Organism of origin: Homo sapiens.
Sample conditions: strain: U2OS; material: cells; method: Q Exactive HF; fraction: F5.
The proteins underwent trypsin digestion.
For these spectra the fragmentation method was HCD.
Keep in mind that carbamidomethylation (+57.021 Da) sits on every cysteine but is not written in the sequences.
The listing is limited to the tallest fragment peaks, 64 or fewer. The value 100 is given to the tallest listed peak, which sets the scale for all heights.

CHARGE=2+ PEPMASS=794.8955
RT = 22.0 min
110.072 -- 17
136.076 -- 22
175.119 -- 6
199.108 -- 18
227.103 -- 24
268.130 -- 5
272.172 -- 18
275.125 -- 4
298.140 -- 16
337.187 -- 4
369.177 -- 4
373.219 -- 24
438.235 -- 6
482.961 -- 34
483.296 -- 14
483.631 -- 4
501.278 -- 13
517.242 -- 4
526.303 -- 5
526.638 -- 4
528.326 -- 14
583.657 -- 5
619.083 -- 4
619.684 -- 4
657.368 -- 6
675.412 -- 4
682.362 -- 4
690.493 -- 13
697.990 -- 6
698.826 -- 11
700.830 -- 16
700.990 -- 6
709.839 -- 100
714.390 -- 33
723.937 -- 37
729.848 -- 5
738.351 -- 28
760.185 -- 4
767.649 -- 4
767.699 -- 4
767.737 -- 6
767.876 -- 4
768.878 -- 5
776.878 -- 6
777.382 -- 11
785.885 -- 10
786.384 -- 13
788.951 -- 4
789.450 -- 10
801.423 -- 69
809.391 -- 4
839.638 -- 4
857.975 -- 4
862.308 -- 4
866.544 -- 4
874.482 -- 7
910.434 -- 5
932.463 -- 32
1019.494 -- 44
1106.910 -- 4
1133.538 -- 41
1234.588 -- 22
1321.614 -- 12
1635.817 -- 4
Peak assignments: 175.119 = y1, 272.172 = y2, 373.219 = y3, 501.278 = y4, 657.368 = y6, 714.390 = y7, 801.423 = y8, 932.463 = y9, 1019.494 = y10, 1133.538 = y11, 1234.588 = y12, 1321.614 = y13, 709.839 = y14++, 738.351 = y15++, 700.830 = y14-H2O++, 337.187 = b4-H2O, 438.235 = b5-H2O, 785.885 = p-H2O++, 786.384 = p-NH3++, 199.108 = int. TP
First choice: LGPSTNSMSGGVQTPR (near certain, 99%)
Molecular formula: C64H109N21O24S; Calculated monoisotopic mass: 1587.7675 Da; Mass error: +5.6 ppm; Share of listed intensity explained: 58%; Taxon: Homo sapiens; Neutral mass: 1587.776 Da; Stretches of unproven order: G11-V12